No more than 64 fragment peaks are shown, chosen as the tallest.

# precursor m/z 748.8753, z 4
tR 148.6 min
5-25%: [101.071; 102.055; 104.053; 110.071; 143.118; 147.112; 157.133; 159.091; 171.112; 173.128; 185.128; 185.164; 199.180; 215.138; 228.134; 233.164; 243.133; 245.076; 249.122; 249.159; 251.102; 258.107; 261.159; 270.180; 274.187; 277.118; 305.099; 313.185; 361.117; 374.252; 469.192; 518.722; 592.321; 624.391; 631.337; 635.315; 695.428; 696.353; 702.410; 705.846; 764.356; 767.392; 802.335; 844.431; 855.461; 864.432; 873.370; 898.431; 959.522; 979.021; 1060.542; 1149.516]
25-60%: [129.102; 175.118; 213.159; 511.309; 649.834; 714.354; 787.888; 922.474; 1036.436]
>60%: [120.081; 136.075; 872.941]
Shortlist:
- ALQEAC[Carbamidomethyl]EAYLVGLFEDTNLC[Carbamidomethyl]AIHAKR [confident, 99%]
Chemical formula: C130H206N36O41S2; Intensity explained: 78%; Cleavages seen: 18 of 25; Taxon: Homo sapiens; Observed mass: 2991.472 Da; Order not fixed by the main ion series: A1-L2, E4-E7, T17-L19, A24-K25
Labelled peaks: 872.941 (y15^2) | 136.075 (imm. Y) | 120.081 (imm. F) | 787.888 (y13^2) | 175.118 (y1) | 714.354 (y12^2) | 1036.436 (b9) | 213.159 (internal LV) | 922.474 (y16^2) | 511.309 (y4) | 649.834 (y11^2) | 855.461 (y7) | 873.370 (b8) | 157.133 (a2) | 233.164 (internal LF-28) | 185.164 (internal LV-28) | 844.431 (y14^2) | 171.112 (internal GL) | 143.118 (internal GL-28) | 101.071 (imm. Q) | 261.159 (internal LF) | 592.321 (y10^2) | 185.128 (b2) | 374.252 (y3) | 102.055 (imm. E) | 245.076 (internal ED) | 1149.516 (b10) | 695.428 (y6) | 979.021 (y17^2) | 624.391 (y5) | 864.432 (y15-17^2) | 313.185 (b3) | 361.117 (internal EAC[Carbamidomethyl]) | 277.118 (internal FE) | 270.180 (internal LVG) | 228.134 (internal NL) | 1060.542 (y18^2) | 705.846 (y12-17^2) | 802.335 (b7) | 249.122 (internal FE-28) | 110.071 (imm. H) | 258.107 (internal QE)

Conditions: The biological material was derived from Homo sapiens. Fragmentation = HCD.